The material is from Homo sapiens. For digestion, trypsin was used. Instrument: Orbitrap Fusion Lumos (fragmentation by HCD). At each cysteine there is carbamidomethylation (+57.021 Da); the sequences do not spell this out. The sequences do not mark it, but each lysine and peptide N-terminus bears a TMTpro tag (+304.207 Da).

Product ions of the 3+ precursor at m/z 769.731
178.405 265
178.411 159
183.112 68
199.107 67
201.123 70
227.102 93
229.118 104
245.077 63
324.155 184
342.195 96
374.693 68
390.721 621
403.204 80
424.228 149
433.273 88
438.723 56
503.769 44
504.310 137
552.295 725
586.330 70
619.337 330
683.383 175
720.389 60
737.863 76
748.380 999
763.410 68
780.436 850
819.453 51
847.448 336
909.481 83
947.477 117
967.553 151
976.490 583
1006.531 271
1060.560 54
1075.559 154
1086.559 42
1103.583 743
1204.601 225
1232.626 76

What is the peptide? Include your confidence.
1. GAADEVEVEPPEPPGPVASR (prob. 99%)

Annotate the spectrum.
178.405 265 ?
178.411 159 ?
183.112 68 ?
199.107 67 int EP-CO
201.123 70 int EV-CO
227.102 93 int EP
229.118 104 int EV
245.077 63 int DE
324.155 184 int EPP
342.195 96 y7^2
374.693 68 ?
390.721 621 y8^2
403.204 80 ?
424.228 149 ?
433.273 88 b2
438.723 56 ?
503.769 44 y10^2
504.310 137 b3
552.295 725 y11^2
586.330 70 y6
619.337 330 b4
683.383 175 y7
720.389 60 a5
737.863 76 ?
748.380 999 b5
763.410 68 y8-NH3
780.436 850 y8
819.453 51 a6
847.448 336 b6
909.481 83 y9
947.477 117 ?
967.553 151 ?
976.490 583 b7
1006.531 271 y10
1060.560 54 ?
1075.559 154 b8
1086.559 42 y11-NH3
1103.583 743 y11
1204.601 225 b9
1232.626 76 y12